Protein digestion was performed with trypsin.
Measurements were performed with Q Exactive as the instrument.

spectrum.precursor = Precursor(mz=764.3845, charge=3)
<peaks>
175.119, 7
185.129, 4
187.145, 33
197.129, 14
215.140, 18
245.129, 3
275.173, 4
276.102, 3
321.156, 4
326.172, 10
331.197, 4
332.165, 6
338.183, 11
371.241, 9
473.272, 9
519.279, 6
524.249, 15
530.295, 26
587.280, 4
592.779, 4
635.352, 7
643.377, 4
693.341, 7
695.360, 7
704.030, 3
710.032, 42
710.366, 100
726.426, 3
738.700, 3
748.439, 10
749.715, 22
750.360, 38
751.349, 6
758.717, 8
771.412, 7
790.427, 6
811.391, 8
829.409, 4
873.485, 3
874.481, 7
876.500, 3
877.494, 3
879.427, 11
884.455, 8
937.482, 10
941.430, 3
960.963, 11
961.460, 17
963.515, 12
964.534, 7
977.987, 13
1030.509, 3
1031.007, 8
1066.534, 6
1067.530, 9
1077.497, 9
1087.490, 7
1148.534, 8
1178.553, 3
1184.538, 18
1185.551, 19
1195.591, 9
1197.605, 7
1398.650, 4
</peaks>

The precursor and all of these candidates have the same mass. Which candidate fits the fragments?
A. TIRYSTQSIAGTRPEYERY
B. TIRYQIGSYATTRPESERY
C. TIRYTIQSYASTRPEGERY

Option C. Count the b and y ions that match: 6 for A, 5 for B and 12 for C.

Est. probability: 99%
Peak annotations: 187.145 [a2], 197.129 [b2-H2O], 215.140 [b2], 321.156 [y2-NH3], 338.183 [y2], 371.241 [b3], 524.249 [y4], 635.352 [b5], 748.439 [b6], 758.717 [p-NH3^3], 771.412 [b13^2], 876.500 [b7], 879.427 [y15^2], 884.455 [b15^2], 960.963 [y16^2], 961.460 [y16^2 M+1], 963.515 [b8], 1030.509 [y17-NH3^2], 1031.007 [y17-NH3^2 M+1], 1077.497 [y9-NH3], 1148.534 [y10-NH3], 1398.650 [y12-NH3]